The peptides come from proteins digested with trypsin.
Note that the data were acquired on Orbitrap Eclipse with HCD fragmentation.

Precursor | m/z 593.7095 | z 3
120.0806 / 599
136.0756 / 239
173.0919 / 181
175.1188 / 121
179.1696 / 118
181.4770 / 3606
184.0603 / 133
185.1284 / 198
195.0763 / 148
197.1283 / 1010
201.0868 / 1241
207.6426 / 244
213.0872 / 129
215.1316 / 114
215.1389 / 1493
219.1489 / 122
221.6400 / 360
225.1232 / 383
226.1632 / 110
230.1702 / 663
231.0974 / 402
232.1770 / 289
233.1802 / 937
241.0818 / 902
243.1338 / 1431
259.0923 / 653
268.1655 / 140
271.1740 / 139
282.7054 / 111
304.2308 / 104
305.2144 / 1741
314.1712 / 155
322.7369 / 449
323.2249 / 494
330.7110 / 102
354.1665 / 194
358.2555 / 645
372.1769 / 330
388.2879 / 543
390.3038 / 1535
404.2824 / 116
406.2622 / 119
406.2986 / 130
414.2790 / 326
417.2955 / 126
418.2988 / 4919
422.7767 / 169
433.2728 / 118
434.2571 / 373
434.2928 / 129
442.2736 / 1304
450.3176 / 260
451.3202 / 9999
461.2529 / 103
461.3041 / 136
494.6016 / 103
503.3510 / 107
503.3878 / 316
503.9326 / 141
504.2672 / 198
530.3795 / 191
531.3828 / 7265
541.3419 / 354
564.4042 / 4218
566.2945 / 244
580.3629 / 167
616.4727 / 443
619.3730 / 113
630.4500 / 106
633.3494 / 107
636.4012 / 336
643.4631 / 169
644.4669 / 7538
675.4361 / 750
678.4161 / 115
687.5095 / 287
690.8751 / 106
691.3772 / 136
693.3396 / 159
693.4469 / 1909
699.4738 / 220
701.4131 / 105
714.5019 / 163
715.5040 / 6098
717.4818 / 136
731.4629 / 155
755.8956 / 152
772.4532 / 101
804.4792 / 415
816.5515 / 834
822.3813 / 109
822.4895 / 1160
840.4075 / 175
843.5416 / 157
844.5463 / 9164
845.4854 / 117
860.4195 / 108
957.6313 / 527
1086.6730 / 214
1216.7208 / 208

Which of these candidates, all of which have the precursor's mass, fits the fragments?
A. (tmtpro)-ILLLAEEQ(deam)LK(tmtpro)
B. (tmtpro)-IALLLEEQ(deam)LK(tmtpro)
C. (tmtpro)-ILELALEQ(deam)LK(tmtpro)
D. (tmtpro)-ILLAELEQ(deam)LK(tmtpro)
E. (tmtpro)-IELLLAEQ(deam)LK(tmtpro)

The answer is (tmtpro)-ILLAELEQ(deam)LK(tmtpro), option D.

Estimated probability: 0.99
Annotated peaks:
  173.0919 int AE-CO
  185.1284 int LA
  201.0868 int AE
  215.1389 int EL-CO
  225.1232 int EL-H2O
  226.1632 y1++
  231.0974 int EQ(deam)-CO
  241.0818 int EQ(deam)-H2O
  243.1338 int EL
  259.0923 int EQ(deam)
  282.7054 y2++
  305.2144 intact tag
  314.1712 int LAE
  354.1665 int ELE-H2O
  372.1769 int ELE
  390.3038 a1+
  418.2988 b1+
  434.2928 y1-NH3+
  451.3202 y1+
  503.3878 a2+
  531.3828 b2+
  564.4042 y2+
  616.4727 a3+
  644.4669 b3+
  675.4361 y3-H2O+
  687.5095 a4+
  693.4469 y3+
  715.5040 b4+
  804.4792 y4-H2O+
  816.5515 a5+
  822.4895 y4+
  844.5463 b5+
  957.6313 b6+
  1086.6730 b7+